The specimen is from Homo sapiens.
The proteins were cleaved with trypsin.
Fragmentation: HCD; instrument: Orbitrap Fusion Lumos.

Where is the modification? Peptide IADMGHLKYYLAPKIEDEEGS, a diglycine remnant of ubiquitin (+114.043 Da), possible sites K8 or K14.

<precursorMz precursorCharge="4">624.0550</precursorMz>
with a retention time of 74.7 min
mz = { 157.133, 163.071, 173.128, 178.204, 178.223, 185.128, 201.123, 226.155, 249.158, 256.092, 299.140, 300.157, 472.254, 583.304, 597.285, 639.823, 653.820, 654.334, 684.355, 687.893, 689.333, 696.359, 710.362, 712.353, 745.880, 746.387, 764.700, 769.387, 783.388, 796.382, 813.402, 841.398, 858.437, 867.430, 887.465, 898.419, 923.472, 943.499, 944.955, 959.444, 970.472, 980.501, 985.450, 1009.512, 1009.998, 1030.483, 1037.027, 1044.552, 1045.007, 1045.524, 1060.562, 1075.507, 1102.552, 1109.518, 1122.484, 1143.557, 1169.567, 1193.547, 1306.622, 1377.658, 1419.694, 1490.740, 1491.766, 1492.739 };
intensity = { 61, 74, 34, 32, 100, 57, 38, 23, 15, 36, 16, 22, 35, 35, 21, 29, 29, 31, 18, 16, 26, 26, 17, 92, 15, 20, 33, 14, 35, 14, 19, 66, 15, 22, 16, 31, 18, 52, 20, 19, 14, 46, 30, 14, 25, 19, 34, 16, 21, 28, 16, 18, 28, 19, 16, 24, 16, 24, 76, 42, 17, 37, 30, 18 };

For b8 at 980.501, b10 at 1306.622 and b12 at 1490.740, K8 gives a match and placement on K14 gives none. site: K8 | peptide: IADMGHLK(+114.04)YYLAPKIEDEEGS.

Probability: 99%
Fragment matches: 157.133 is a2; 163.071 is y2; 185.128 is b2; 300.157 is b3; 583.304 is int(PKIED); 653.820 is b10++; 710.362 is b11++; 712.353 is int(PKIEDE); 745.880 is b12++; 746.387 is b12++ 13C; 858.437 is b14++; 980.501 is b8; 985.450 is y9-H2O; 1037.027 is b17++; 1143.557 is b9; 1169.567 is y11-H2O; 1306.622 is b10; 1419.694 is b11; 1490.740 is b12